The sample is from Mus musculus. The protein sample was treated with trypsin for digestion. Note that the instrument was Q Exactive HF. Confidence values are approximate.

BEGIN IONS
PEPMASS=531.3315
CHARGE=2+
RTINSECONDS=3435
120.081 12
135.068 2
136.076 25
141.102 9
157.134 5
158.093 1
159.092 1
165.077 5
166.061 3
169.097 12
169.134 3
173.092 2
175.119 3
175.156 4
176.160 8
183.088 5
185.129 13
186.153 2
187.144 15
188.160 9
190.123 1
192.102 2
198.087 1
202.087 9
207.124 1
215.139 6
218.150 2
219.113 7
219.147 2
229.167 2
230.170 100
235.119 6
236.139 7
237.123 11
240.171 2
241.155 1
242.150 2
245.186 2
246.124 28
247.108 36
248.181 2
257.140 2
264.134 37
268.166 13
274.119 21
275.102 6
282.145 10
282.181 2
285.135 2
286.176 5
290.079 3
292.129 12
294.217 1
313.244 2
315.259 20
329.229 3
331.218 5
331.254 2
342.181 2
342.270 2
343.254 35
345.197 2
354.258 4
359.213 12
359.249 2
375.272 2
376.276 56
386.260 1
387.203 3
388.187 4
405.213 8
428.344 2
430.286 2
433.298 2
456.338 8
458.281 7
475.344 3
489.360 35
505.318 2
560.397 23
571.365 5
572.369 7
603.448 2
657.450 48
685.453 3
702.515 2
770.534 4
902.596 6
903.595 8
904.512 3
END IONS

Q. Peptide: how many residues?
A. Peptide length = 7 residues.

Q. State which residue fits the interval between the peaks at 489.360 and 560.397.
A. The distance between the peaks is 71.037, which fits the residue mass of alanine (A), 71.037.

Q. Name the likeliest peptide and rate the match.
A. QYLPALK[TMT6plex] [98%]

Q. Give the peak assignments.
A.
y(1) 376.276
y(2) 489.360
y(3) 560.397
y(4) 657.450
y(4) 2+ 329.229
y(5) 770.534
b(2) 292.129
b(3) 405.213
y(1)-NH3 359.249
b(2)-H2O 274.119
b(2)-NH3 275.102
b(3)-H2O 387.203
b(3)-NH3 388.187
a(2) 264.134
internal-LPA 282.181
imm(Y) 136.076
cleaved tag 230.170